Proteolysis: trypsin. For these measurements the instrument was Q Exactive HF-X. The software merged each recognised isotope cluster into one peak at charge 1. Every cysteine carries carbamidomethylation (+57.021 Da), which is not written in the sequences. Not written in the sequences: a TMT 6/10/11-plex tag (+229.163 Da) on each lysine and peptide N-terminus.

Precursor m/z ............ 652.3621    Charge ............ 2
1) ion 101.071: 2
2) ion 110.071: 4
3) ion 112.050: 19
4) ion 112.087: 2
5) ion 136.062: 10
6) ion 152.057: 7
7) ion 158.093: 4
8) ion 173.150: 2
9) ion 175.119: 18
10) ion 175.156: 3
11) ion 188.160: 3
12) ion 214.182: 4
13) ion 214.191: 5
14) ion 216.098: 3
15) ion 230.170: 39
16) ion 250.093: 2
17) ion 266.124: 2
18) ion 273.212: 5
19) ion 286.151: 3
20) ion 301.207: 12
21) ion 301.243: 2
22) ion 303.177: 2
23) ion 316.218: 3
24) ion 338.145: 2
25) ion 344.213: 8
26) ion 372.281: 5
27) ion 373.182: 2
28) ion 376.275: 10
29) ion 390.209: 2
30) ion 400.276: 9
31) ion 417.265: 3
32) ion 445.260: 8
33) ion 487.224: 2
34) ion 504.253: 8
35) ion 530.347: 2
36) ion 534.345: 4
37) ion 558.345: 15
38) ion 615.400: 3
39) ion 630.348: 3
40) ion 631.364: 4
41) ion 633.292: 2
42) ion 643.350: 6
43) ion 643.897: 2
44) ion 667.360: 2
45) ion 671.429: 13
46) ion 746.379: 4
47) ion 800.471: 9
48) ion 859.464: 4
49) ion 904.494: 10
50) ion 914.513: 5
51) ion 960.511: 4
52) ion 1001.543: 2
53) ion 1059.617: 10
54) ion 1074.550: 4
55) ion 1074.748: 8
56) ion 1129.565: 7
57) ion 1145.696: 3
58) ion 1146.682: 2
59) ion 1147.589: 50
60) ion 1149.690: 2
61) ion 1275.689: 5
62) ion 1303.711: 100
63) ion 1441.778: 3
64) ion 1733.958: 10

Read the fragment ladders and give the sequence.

Neutral precursor mass: 1302.710 Da, from m/z 652.3621 at charge 2+.

Stepping through the y ions from the C-terminus, beginning from water plus a proton (19.018):
y1 175.119: +156.101 = R
y2 303.177: +128.058 = Q
y3 390.209: +87.032 = S
y4 504.253: +114.044 = N
y5 633.292: +129.039 = E
y6 746.379: +113.087 = L/I
y7 859.464: +113.085 = L/I
y8 960.511: +101.047 = T
How far from the last y ion to MH+? 343.21 = N with the terminal +229.16

b series (read from the N-terminus; start 1.007, a proton):
b1 344.213: +343.206 = N with the terminal +229.16
b2 445.260: +101.047 = T
b3 558.345: +113.085 = L/I
b4 671.429: +113.084 = L/I
b5 800.471: +129.042 = E
b6 914.513: +114.042 = N
b7 1001.543: +87.030 = S
The whole peptide (MH+ - H2O) lies 284.16 above the last b ion, matching perhaps Q + R (order unknown)

Answer: the peptide is NTLLENSQR, with calculated mass 1302.709 Da. Note that the steps do not separate L from I.

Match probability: 99%
Matched peaks: y1 at 175.12; y2 at 303.18; y3 at 390.21; y4 at 504.25; y5 at 633.29; y6 at 746.38; y7 at 859.46; y8 at 960.51; b1 at 344.21; b2 at 445.26; b3 at 558.35; b4 at 671.43; b5 at 800.47; b6 at 914.51; b7 at 1001.54; y1-17 at 158.09; y2-17 at 286.15; y3-17 at 373.18; y4-17 at 487.22; a1 at 316.22; a2 at 417.27; a3 at 530.35; p-18(2+) at 643.35; p at 1303.71; Imm-Q at 101.07; Imm-R-17 at 112.09; cleaved tag at 230.17